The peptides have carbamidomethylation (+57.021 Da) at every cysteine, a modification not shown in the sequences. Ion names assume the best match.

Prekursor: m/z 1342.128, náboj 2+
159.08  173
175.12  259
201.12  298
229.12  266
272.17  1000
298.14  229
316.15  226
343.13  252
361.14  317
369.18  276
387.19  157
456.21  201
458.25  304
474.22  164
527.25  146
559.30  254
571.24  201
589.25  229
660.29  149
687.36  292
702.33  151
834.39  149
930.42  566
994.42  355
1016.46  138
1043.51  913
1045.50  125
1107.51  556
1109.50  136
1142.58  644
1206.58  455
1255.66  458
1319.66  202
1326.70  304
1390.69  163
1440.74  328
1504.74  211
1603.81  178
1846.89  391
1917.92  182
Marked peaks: y2 (272.17), y9-CH4SO (1043.51), y10-CH4SO (1142.58), y8-CH4SO (930.42), y9 (1107.51), y11-CH4SO (1255.66), y10 (1206.58), y16-CH4SO (1846.89), y8 (994.42), y13-CH4SO (1440.74), internal-SASD (361.14), y12-CH4SO (1326.70), y3 (458.25), a2 (201.12), y6 (687.36), b4-H2O (369.18), b2 (229.12), y1 (175.12), y4 (559.30), b3-H2O (298.14), b6 (589.25), b3 (316.15), y13 (1504.74), y11 (1319.66), b5-H2O (456.21), b6-H2O (571.24), y17-CH4SO (1917.92), y14-CH4SO (1603.81), internal-SA (159.08), b5 (474.22), y12 (1390.69), b4 (387.19), b7 (702.33), y7 (834.39)
Suggested sequence: DISASDLANEYNALVLCM(ox)GATWPR
Probability correct: 0.99
Other possibilities: none close
Elemental formula: C115H179N31O39S2
Theoretical neutral mass: 2682.2418 Da
Bonds covered: 18 of 23
Neutral mass: 2682.241 Da
Order not fixed by the main ion series: D1-I2, A8-Y11, G19-A20

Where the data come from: Species listed for the study: Spodoptera frugiperda and Trichoplusia ni. Conditions of this sample: strain: Sf21; material: cells; extract: tryptic peptides, high pH reversed-phase prefractionated; method: MaxQuant Andromeda peak list, HCD FTMS. The protease here was trypsin. Peaks come from MaxQuant's processed lists, in which most multiply charged fragments are given as 1+.